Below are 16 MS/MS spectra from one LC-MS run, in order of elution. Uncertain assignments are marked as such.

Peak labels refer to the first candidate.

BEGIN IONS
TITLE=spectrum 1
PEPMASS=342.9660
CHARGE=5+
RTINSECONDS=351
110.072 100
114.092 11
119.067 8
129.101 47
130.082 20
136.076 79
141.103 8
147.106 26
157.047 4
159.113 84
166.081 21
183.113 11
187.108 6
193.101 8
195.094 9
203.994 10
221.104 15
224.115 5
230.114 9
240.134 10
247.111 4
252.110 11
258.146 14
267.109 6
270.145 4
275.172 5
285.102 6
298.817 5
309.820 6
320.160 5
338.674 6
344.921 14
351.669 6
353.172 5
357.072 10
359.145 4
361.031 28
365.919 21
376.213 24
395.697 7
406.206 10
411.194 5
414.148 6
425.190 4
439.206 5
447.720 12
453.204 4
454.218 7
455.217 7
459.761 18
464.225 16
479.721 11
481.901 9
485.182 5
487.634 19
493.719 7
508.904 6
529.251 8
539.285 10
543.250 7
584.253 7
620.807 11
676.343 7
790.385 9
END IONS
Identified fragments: 275.172: y2 +QK, 539.285: y4 +YT, 270.145: y4^2, 676.343: y5 +H, 338.674: y5^2, 790.385: y6 +N, 395.697: y6^2, 464.225: y7^2 +H, 309.820: y7^3, 620.807: y10^2 +EAL, 508.904: y12^3 +M(ox)H, 187.108: b2 +SV, 129.101: y1-18, 258.146: y2-17, 455.217: y7-18^2, 159.113: a2, 224.115: int HN-28, 230.114: int TQ, 247.111: int VM(ox), 252.110: int HN, 267.109: int HE, 285.102: int M(ox)H, 414.148: int M(ox)HE, 485.182: int M(ox)HEA, 110.072: imm(H), 136.076: imm(Y)
Candidate peptides:
1. SVM(ox)HEALHNHYTQK | confident, 98%
Chemical formula: C73H111N23O23S; Monoisotopic mass: 1709.7944 Da; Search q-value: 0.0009; Order not fixed by the main ion series: S1-V2, M3-H4, E5-L7, Y11-T12, Q13-K14

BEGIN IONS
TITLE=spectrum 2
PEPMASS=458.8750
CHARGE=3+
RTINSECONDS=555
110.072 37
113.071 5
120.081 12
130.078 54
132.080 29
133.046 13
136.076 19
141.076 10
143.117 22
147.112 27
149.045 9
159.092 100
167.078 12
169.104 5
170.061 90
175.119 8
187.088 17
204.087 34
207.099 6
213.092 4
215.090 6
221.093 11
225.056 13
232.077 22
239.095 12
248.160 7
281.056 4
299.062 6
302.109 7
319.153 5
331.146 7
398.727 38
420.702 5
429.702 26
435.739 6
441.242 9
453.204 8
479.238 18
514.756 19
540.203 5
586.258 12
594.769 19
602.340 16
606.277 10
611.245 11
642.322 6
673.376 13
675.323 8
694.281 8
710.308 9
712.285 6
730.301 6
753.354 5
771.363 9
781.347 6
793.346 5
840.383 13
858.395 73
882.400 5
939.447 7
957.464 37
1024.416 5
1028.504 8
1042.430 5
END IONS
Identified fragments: 147.112: y1 +K, 248.160: y2 +T, 642.322: y5 +H(cam)EA, 771.363: y6 +E, 858.395: y7 +S, 429.702: y7^2, 957.464: y8 +V, 479.238: y8^2, 1028.504: y9 +A, 514.756: y9^2, 594.769: y10^2 +C(cam), 753.354: y6-18, 840.383: y7-18, 420.702: y7-18^2, 939.447: y8-18, 586.258: y10-17^2, 453.204: prec-17^3, 232.077: int C(cam)A, 331.146: int C(cam)AV, 540.203: int SEH(cam)E, 110.072: imm(H), 159.092: imm(W)
Candidate peptides:
1. WC(cam)AVSEH(cam)EATK | tentative, 55%
2. WC(cam)AVSEHE(cam)ATK | doubtful, 15%

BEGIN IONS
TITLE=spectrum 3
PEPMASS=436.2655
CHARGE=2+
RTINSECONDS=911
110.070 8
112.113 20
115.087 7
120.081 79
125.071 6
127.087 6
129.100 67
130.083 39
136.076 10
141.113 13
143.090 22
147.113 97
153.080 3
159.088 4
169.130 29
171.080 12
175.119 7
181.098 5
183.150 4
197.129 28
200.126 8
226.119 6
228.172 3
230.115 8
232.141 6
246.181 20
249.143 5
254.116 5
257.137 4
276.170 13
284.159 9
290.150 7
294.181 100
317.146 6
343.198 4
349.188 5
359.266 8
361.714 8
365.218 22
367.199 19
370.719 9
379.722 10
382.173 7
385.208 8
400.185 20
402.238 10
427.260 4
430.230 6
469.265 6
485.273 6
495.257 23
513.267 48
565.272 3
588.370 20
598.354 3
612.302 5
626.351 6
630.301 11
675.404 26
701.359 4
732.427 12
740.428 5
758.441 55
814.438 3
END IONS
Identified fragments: 147.113: y1 +K, 246.181: y2 +V, 359.266: y3 +I, 588.370: y5 +TQ, 675.404: y6 +S, 732.427: y7 +G, 197.129: b2 +(+26)-LG, 284.159: b3 +S, 385.208: b4 +T, 513.267: b5 +Q, 626.351: b6 +I, 228.172: y2-18, 367.199: b4-18, 495.257: b5-18, 112.113: a1, 485.273: a5, 598.354: a6, 427.260: prec-18^2, 317.146: int STQ, 343.198: int TQI, 430.230: int STQI
Candidate peptides:
1. (+26)-LGSTQIVK | leaning, 65%

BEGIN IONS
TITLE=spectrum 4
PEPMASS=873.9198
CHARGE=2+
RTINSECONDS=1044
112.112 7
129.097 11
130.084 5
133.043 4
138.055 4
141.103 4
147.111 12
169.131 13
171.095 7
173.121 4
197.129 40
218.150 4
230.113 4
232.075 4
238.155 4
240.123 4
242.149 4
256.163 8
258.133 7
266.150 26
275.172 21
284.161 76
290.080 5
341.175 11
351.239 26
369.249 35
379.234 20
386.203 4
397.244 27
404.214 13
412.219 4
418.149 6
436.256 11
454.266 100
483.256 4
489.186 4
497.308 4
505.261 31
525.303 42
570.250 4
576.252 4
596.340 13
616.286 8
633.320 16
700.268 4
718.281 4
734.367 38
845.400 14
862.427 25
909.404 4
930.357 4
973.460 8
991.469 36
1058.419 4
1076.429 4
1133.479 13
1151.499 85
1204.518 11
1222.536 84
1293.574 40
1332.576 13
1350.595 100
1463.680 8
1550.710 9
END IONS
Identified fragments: 147.111: y1 +K, 218.150: y2 +A, 275.172: y3 +G, 404.214: y4 +E, 505.261: y5 +T, 633.320: y6 +Q, 734.367: y7 +T, 862.427: y8 +Q, 991.469: y9 +E, 1151.499: y10 +C(cam), 576.252: y10^2, 1222.536: y11 +A, 1293.574: y12 +A, 1350.595: y13 +G, 1463.680: y14 +L, 1550.710: y15 +S, 197.129: b2 +(+26)-LG, 284.161: b3 +S, 397.244: b4 +L, 454.266: b5 +G, 525.303: b6 +A, 596.340: b7 +A, 130.084: y1-17, 386.203: y4-18, 845.400: y8-17, 973.460: y9-18, 1133.479: y10-18, 1204.518: y11-18, 1332.576: y13-18, 266.150: b3-18, 379.234: b4-18, 436.256: b5-18, 112.112: a1, 169.131: a2, 256.163: a3, 369.249: a4, 497.308: a6, 230.113: int QT, 232.075: int AC(cam), 242.149: int LGA, 290.080: int C(cam)E, 133.043: imm(C(cam))
Candidate peptides:
1. (+26)-LGSLGAAC(cam)EQTQTEGAK | fairly confident, 90%
Monoisotopic mass: 1745.8254 Da; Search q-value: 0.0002; Order not fixed by the main ion series: L1-G2

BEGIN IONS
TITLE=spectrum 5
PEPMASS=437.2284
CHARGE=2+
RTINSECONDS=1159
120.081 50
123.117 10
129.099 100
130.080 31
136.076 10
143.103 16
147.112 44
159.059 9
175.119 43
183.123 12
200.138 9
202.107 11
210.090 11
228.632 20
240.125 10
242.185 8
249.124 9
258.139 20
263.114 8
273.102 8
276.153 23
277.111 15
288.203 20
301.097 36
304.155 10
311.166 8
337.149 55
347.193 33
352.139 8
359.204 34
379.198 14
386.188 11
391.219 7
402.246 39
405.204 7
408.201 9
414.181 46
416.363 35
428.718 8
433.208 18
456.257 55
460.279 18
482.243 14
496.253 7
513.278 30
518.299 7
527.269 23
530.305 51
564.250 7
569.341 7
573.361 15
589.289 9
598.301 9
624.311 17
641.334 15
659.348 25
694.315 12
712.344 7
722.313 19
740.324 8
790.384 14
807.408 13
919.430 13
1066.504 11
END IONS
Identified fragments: 147.112: y1 +K, 276.153: y2 +E, 347.193: y3 +A, 460.279: y4 +L, 573.361: y5 +L, 301.097: b2 +(+26)-C(cam)N, 414.181: b3 +L, 527.269: b4 +L, 598.301: b5 +A, 159.059: a1, 273.102: a2, 386.188: a3, 428.718: prec-17^2
Candidate peptides:
1. (+26)-C(cam)NLLAEK | fairly confident, 90%
Monoisotopic mass: 872.4426 Da; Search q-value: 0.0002; Order not fixed by the main ion series: C1-N2

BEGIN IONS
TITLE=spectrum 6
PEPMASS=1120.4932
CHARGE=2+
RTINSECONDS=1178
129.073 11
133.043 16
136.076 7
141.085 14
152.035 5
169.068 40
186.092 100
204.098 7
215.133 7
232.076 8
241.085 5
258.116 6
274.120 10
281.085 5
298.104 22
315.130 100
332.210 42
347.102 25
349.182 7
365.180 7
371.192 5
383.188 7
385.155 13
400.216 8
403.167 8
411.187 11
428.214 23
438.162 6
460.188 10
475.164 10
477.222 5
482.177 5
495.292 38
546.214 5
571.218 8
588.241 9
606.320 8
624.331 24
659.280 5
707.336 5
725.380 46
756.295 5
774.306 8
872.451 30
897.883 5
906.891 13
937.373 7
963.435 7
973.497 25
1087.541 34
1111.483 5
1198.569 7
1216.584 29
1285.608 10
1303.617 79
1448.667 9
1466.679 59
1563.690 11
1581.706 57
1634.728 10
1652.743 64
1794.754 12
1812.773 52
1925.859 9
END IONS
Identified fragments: 495.292: y3 +YK(cam)K, 624.331: y4 +E, 725.380: y5 +T, 872.451: y6 +F, 973.497: y7 +T, 1087.541: y8 +N, 1216.584: y9 +E, 1303.617: y10 +S, 1466.679: y11 +Y, 1581.706: y12 +D, 1652.743: y13 +A, 1812.773: y14 +C(cam), 906.891: y14^2, 1925.859: y15 +L, 963.435: y15^2, 315.130: b3 +GQE, 428.214: b4 +L, 588.241: b5 +C(cam), 659.280: b6 +A, 774.306: b7 +D, 937.373: b8 +Y, 606.320: y4-18, 1198.569: y9-18, 1285.608: y10-18, 1448.667: y11-18, 1563.690: y12-18, 1634.728: y13-18, 1794.754: y14-18, 897.883: y14-18^2, 298.104: b3-17, 411.187: b4-17, 571.218: b5-17, 756.295: b7-18, 400.216: a4, 1111.483: prec-18^2, 232.076: int C(cam)A, 274.120: int LC(cam), 347.102: int C(cam)AD, 371.192: int QEL, 385.155: int ELC(cam)-18, 403.167: int ELC(cam), 460.188: int LC(cam)AD, 133.043: imm(C(cam)), 136.076: imm(Y)
Candidate peptides:
1. GQELC(cam)ADYSENTFTEYK(cam)K | leaning, 70%

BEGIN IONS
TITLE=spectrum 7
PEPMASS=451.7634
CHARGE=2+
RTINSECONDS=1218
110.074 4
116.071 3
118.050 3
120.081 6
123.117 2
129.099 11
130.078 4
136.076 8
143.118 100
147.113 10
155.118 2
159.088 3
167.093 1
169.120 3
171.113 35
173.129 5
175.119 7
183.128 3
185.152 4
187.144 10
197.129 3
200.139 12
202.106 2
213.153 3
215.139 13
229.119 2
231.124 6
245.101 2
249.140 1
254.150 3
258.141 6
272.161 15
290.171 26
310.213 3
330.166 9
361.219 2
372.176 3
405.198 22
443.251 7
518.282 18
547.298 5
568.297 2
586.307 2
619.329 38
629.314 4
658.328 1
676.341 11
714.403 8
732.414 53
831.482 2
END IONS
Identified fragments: 147.113: y1 +K, 290.171: y2 +E(me), 405.198: y3 +D, 518.282: y4 +I, 619.329: y5 +T, 732.414: y6 +L, 831.482: y7 +V, 171.113: b2 +AV, 272.161: y2-18, 714.403: y6-18, 143.118: a2, 443.251: prec-17^2, 187.144: int LT-28, 197.129: int LT-18, 215.139: int LT, 229.119: int ID, 330.166: int TID, 372.176: int IDE(me)
Candidate peptides:
1. AVLTIDE(me)K | fairly confident, 90%
Chemical formula: C40H71N9O14; Monoisotopic mass: 901.5120 Da; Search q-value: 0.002; Order not fixed by the main ion series: none

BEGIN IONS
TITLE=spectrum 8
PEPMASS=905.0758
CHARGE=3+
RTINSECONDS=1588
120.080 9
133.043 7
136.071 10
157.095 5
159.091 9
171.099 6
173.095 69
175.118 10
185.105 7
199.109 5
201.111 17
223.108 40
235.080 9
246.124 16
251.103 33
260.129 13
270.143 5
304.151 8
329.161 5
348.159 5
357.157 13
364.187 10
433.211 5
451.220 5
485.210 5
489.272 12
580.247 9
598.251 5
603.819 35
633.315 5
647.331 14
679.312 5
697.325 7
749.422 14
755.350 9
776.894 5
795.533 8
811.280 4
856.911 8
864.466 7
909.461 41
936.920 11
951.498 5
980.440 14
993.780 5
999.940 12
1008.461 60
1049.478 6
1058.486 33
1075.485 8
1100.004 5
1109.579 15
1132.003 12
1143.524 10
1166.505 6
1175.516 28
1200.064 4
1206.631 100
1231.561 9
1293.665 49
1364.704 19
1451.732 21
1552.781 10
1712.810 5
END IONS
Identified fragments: 175.118: y1 +R, 909.461: y6, 1109.579: y8 +TV, 1206.631: y9 +P, 603.819: y9^2, 1293.665: y10 +S, 647.331: y10^2, 1364.704: y11 +A, 1451.732: y12 +S, 1552.781: y13 +T, 776.894: y13^2, 1712.810: y14 +C(cam), 856.911: y14^2, 936.920: y15^2 +C(cam), 980.440: y16^2 +S, 1058.486: y18^2 +VG, 1132.003: y19^2 +M(ox), 1175.516: y20^2 +S, 251.103: b2 +SY, 364.187: b3 +L, 451.220: b4 +S, 598.251: b5 +M(ox), 697.325: b6 +V, 999.940: y17-18^2, 1049.478: y18-18^2, 1100.004: y19-64^2, 1143.524: y20-64^2, 1166.505: y20-18^2, 433.211: b4-18, 580.247: b5-18, 679.312: b6-18, 223.108: a2, 199.109: int PT, 348.159: int LSM(ox), 120.080: imm(F), 133.043: imm(C(cam))
Candidate peptides:
1. SYLSM(ox)VGSC(cam)C(cam)TSASPTVC(cam)FLK(cam)ER | tentative, 60%
2. SYLSM(ox)VGSC(cam)C(cam)TSASPTVC(cam)FLKE(cam)R | doubtful, 15%

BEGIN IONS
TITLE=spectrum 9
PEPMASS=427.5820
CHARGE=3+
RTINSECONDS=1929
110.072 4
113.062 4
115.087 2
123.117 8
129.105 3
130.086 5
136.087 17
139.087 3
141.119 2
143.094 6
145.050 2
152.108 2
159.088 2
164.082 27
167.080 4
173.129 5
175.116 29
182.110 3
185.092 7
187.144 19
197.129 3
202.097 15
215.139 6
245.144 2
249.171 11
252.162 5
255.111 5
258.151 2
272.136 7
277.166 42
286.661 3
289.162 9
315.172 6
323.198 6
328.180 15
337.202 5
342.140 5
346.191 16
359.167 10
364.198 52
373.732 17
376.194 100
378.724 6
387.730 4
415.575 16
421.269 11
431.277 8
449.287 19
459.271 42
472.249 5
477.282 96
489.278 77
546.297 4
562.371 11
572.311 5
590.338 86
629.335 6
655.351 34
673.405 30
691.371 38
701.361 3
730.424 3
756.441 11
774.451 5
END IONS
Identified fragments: 175.116: y1 +R, 289.162: y2 +N, 376.194: y3 +S, 489.278: y4 +L, 245.144: y4^2, 691.371: y6 +TT, 346.191: y6^2, 459.271: y8^2 +LL, 164.082: b1 +(+26)-H, 277.166: b2 +L, 139.087: b2^2, 364.198: b3 +S, 477.282: b4 +L, 272.136: y2-17, 359.167: y3-17, 472.249: y4-17, 572.311: y5-18, 286.661: y5-18^2, 673.405: b6-18, 337.202: b6-18^2, 774.451: b7-18, 387.730: b7-18^2, 136.087: a1, 249.171: a2, 449.287: a4, 187.144: int LT-28, 197.129: int LT-18, 215.139: int LT, 110.072: imm(H)
Candidate peptides:
1. (+26)-HLSLLTTLSNR | fairly confident, 85%
Monoisotopic mass: 1279.7248 Da; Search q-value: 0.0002; Order not fixed by the main ion series: none

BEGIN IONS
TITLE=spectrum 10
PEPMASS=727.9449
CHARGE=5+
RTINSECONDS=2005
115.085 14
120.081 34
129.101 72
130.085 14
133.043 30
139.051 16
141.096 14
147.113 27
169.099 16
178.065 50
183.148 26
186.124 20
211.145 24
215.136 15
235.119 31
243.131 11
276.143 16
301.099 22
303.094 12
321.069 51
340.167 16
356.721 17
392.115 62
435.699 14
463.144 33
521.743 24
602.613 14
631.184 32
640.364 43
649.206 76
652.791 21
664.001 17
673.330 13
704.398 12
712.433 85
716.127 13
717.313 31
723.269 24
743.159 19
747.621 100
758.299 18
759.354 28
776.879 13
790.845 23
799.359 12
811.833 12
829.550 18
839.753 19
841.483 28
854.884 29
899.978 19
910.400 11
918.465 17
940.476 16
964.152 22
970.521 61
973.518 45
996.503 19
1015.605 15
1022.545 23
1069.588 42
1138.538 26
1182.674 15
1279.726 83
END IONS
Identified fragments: 147.113: y1 +K, 712.433: y6, 356.721: y6^2, 841.483: y7 +E, 970.521: y8 +E, 1069.588: y9 +V, 1182.674: y10 +L, 1279.726: y11 +P, 640.364: y11^2, 899.978: y15^2, 973.518: y16^2 +F, 964.152: y23^3, 996.503: y24^3 +P, 321.069: b2 +C(cam)C(cam), 463.144: b4 +AA, 649.206: b6 +AD, 129.101: y1-18, 130.085: y1-17, 133.043: a1, 183.148: int PL-28, 211.145: int PL, 120.081: imm(F)
Candidate peptides:
1. C(cam)C(cam)AAADPH(cam)EC(cam)YAKVFDEFKPLVEEPQNLIK | doubtful, 15%
2. C(cam)C(cam)AAADPHEC(cam)YAK(cam)VFDEFKPLVEEPQNLIK | doubtful, 15%
3. C(cam)C(cam)AAADPHE(cam)C(cam)YAKVFDEFKPLVEEPQNLIK | doubtful, 5%

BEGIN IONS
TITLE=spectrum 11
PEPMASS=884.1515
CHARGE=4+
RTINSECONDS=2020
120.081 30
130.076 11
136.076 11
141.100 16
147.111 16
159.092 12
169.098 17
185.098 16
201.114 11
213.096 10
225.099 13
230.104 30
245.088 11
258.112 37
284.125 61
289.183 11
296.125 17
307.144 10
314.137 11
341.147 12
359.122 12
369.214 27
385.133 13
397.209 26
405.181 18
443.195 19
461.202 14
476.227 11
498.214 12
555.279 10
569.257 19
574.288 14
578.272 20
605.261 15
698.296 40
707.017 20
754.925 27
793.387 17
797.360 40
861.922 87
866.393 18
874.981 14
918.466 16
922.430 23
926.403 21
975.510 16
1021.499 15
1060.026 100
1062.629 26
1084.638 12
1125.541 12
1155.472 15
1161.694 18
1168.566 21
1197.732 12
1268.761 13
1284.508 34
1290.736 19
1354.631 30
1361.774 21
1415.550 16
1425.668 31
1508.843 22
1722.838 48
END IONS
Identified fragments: 147.111: y1 +K, 307.144: y2 +C(cam), 793.387: y6, 922.430: y7 +E, 1021.499: y8 +V, 1168.566: y9 +F, 1354.631: y11 +AD, 1425.668: y12 +A, 1722.838: y15 +PSL, 861.922: y15^2, 918.466: y16^2 +L, 1060.026: y19^2 +PAD, 707.017: y19^3, 1125.541: y20^2 +M, 225.099: b2 +SH, 385.133: b3 +C(cam), 498.214: b4 +I, 698.296: b6 +AE, 797.360: b7 +V, 926.403: b8 +E, 1155.472: b10 +ND, 1284.508: b11 +E, 1415.550: b12 +M, 169.098: int PA, 284.125: int PAD, 359.122: int END, 369.214: int PSLA, 397.209: int PADL, 555.279: int PSLAAD, 120.081: imm(F)
Candidate peptides:
1. SHC(cam)IAEVENDEMPADLPSLAADFVESK(cam)DVC(cam)K | tentative, 60%
2. SHC(cam)IAEVENDEMPADLPSLAADFVESKD(cam)VC(cam)K | doubtful, 10%

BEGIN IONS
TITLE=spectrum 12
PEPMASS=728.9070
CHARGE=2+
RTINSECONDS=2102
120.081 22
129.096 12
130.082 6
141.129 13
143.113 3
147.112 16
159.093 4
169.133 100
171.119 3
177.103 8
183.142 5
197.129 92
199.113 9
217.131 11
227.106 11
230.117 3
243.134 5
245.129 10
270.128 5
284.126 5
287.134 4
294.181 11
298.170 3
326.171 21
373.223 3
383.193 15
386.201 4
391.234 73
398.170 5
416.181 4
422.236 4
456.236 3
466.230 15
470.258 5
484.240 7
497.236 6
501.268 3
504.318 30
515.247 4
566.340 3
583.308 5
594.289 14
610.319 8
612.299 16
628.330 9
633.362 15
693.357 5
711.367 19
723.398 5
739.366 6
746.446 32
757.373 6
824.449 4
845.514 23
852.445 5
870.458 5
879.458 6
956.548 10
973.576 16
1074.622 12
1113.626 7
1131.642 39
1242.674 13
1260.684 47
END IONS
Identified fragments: 147.112: y1 +K, 294.181: y2 +F, 391.234: y3 +P, 504.318: y4 +L, 633.362: y5 +E, 746.446: y6 +L, 845.514: y7 +V, 973.576: y8 +Q, 1074.622: y9 +T, 1131.642: y10 +G, 1260.684: y11 +E, 197.129: b2 +(+26)-VA, 326.171: b3 +E, 383.193: b4 +G, 484.240: b5 +T, 612.299: b6 +Q, 711.367: b7 +V, 824.449: b8 +L, 373.223: y3-18, 956.548: y8-17, 1113.626: y10-18, 1242.674: y11-18, 466.230: b5-18, 594.289: b6-18, 693.357: b7-18, 169.133: a2, 243.134: int LE, 245.129: int PF, 287.134: int GTQ, 386.201: int GTQV, 416.181: int EGTQ, 470.258: int QVLE, 120.081: imm(F)
Candidate peptides:
1. (+26)-VAEGTQVLELPFK | fairly confident, 90%
Monoisotopic mass: 1455.7973 Da; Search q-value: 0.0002; Order not fixed by the main ion series: V1-A2

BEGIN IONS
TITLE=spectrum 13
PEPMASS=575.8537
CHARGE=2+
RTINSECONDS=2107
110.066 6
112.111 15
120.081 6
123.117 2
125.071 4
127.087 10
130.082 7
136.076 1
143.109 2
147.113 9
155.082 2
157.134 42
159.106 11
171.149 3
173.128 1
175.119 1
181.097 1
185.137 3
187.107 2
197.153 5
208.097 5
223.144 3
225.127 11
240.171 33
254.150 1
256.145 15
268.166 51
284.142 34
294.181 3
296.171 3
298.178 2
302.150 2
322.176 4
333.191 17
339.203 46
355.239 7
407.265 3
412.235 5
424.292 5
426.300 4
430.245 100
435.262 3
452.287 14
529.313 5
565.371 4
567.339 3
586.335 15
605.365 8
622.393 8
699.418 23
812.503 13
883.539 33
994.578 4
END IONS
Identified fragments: 147.113: y1 +K, 333.191: y2 +W, 430.245: y3 +P, 529.313: y4 +V, 586.335: y5 +G, 699.418: y6 +L, 812.503: y7 +I, 883.539: y8 +A, 268.166: b2 +(+26)-LQ, 339.203: b3 +A, 452.287: b4 +I, 565.371: b5 +L, 622.393: b6 +G, 412.235: y3-18, 994.578: y9-17, 322.176: b3-17, 435.262: b4-17, 605.365: b6-17, 112.111: a1, 240.171: a2, 424.292: a4, 567.339: prec-17^2, 254.150: int GVP, 256.145: int PW-28, 284.142: int PW
Candidate peptides:
1. (+26)-LQAILGVPWK | fairly confident, 90%
Monoisotopic mass: 1149.6910 Da; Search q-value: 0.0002; Order not fixed by the main ion series: L1-Q2

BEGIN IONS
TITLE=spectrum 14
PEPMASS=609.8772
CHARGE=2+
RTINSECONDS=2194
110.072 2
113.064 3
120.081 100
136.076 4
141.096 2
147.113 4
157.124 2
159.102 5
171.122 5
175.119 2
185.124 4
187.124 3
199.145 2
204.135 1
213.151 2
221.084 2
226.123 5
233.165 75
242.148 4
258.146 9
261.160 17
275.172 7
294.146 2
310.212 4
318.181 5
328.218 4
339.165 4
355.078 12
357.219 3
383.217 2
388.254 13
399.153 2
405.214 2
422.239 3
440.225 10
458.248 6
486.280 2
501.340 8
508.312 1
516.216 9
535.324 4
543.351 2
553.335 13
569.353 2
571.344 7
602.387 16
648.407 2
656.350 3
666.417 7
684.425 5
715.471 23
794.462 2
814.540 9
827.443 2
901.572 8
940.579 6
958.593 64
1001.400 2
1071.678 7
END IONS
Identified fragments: 147.113: y1 +K, 275.172: y2 +Q, 388.254: y3 +L, 501.340: y4 +L, 602.387: y5 +T, 715.471: y6 +L, 814.540: y7 +V, 901.572: y8 +S, 958.593: y9 +G, 1071.678: y10 +L, 261.160: b2 +FL, 318.181: b3 +G, 405.214: b4 +S, 258.146: y2-17, 940.579: y9-18, 233.165: a2, 242.148: int LQ, 120.081: imm(F)
Candidate peptides:
1. FLGSVLTLLQK | confident, 99%
Chemical formula: C58H99N13O15; Monoisotopic mass: 1217.7384 Da; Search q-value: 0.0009; Order not fixed by the main ion series: none

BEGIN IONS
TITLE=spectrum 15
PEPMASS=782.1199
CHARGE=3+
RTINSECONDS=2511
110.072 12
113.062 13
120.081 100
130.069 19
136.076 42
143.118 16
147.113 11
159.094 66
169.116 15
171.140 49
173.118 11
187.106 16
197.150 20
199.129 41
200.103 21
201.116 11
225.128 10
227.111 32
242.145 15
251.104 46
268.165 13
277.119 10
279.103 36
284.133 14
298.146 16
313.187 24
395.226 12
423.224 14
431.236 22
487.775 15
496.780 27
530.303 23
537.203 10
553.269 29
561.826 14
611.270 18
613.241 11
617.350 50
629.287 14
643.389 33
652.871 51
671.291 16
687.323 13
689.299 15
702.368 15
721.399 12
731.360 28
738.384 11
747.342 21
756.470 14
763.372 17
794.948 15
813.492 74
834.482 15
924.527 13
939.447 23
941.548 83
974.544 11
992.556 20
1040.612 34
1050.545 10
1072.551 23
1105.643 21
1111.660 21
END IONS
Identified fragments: 431.236: y4, 530.303: y5 +V, 643.389: y6 +L, 756.470: y7 +L, 813.492: y8 +G, 941.548: y9 +Q, 1040.612: y10 +V, 1111.660: y11 +A, 721.399: b6, 834.482: b7 +L, 992.556: b9 +SA, 496.780: b9^2, 1105.643: b10 +L, 617.350: b11^2 +Q, 652.871: b12^2 +A, 794.948: b15^2 +VQG, 924.527: y9-17, 974.544: b9-18, 487.775: b9-18^2, 313.187: int ALQ, 110.072: imm(H)
Candidate peptides:
1. LDAHK(cam)VLSALQAVQGLLVAQGR | doubtful, 30%
2. LDAH(cam)KVLSALQAVQGLLVAQGR | doubtful, 30%
3. (cam)-LDAHKVLSALQAVQGLLVAQGR | doubtful, 5%
4. LD(cam)AHKVLSALQAVQGLLVAQGR | doubtful, 5%

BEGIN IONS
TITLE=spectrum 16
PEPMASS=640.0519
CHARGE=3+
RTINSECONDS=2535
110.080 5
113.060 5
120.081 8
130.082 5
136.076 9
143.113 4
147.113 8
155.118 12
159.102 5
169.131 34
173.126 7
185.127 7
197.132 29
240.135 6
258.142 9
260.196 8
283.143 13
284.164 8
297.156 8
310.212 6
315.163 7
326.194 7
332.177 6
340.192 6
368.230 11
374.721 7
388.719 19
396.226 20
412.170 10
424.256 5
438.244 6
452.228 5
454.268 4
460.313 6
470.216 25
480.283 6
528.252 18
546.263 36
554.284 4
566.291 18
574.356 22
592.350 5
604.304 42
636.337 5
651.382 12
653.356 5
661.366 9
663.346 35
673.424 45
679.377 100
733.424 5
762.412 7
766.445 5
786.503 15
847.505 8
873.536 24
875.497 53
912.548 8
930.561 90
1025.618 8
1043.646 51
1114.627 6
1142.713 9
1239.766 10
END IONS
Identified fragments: none made
Candidate peptides: unknown

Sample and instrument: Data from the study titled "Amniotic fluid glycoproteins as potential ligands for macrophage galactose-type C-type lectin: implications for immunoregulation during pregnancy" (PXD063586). Sample organism: Homo sapiens. The study tests whether human amniotic fluid glycoproteins bind the macrophage galactose-type C-type lectin (MGL, CLEC10A), a possible immunoregulatory route during pregnancy. Amniotic fluid proteins were isolated by MGL pull-down and by the GalNAc-binding lectins WFL and VVL, and identified by LC-MS/MS. MGL-isolated proteins were also separated by gel into fractions. The sample: material: amniotic fluid. The proteins had been digested by trypsin. The experiment used Orbitrap Exploris 480 as its mass spectrometer.